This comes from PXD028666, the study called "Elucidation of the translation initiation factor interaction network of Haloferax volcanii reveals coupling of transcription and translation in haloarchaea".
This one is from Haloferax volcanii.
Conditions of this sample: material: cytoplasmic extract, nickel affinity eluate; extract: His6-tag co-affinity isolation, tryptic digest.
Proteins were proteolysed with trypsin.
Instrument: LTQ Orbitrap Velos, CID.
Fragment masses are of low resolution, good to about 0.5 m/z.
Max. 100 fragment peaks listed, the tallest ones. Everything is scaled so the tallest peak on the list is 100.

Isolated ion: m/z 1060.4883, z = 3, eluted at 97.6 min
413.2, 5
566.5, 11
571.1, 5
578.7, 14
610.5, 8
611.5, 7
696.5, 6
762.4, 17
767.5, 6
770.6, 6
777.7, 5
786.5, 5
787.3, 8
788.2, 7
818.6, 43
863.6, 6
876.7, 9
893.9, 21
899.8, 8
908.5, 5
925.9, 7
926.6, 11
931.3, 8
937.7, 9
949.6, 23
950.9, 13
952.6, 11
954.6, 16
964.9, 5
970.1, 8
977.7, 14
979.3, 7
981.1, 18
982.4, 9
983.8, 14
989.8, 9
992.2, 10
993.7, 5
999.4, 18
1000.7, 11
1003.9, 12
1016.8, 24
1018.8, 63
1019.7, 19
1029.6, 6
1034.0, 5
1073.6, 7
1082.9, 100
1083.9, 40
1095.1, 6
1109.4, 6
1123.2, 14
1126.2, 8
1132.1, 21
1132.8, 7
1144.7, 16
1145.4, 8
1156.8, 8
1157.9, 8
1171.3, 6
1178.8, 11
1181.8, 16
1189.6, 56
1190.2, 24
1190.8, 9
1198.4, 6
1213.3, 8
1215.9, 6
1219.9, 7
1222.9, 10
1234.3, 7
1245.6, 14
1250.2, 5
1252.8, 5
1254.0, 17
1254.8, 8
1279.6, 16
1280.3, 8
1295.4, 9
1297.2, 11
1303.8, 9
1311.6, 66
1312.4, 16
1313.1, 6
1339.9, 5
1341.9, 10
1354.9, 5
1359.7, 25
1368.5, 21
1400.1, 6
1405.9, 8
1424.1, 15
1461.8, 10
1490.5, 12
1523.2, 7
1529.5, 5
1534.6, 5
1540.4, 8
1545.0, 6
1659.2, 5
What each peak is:
818.6: y(13)++
1018.8: y(17)++
1082.9: y(19)++
1132.1: y(20)++
1254.0: y(22)++
981.1: b(19)++
1123.2: y(20)-H2O++
999.4: b(9)-NH3+
1198.4: b(12)-NH3+
Candidate: TTDQLDENVGAADVDISTDQWERIM(+15.99)NAR
Reliability: high
Other possibilities: none found
Molecular formula: C130H207N39O52S
Monoisotopic mass: 3178.4473 Da
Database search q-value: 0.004
Protein: Aldo/keto reductase (JK351_10530, A0A8T5CQN5)
Stretches of unproven order: T1-D6, E7-N8, G10-A11, A12-D15, I16-D19, Q20-R28